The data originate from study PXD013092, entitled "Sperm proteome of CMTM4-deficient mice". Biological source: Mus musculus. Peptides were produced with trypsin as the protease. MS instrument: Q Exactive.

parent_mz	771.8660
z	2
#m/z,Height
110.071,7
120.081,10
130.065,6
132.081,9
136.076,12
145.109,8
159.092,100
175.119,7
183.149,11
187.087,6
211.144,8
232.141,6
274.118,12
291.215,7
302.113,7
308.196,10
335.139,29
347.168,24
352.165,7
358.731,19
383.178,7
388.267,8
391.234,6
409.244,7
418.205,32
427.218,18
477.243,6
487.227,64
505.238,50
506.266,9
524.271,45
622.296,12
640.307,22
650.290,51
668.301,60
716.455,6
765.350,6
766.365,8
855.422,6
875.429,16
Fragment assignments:
352.17 y2+ +WF
875.43 y7+
232.14 b1+ +(itraq4)-S
347.17 b2+ +D
418.21 b3+ +A
505.24 b4+ +S
668.30 b5+ +Y
765.35 b6+ +P
487.23 b4-H2O+
650.29 b5-H2O+
477.24 a4+
640.31 a5+
183.15 int. PI-CO
211.14 int. PI
274.12 int. DW-CO
302.11 int. DW
308.20 int. PPI
409.24 int. PPIT
427.22 int. PITD
524.27 int. PPITD
120.08 imm(F)
136.08 imm(Y)
159.09 imm(W)
145.11 cleaved tag
Interpretation: (itraq4)-SDASYPPITDWF (confidence 99%)
Mods: an iTRAQ 4-plex tag on the N-terminus | Explained intensity: 80% | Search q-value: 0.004 | Order taken from the database: P7-D10, W11-F12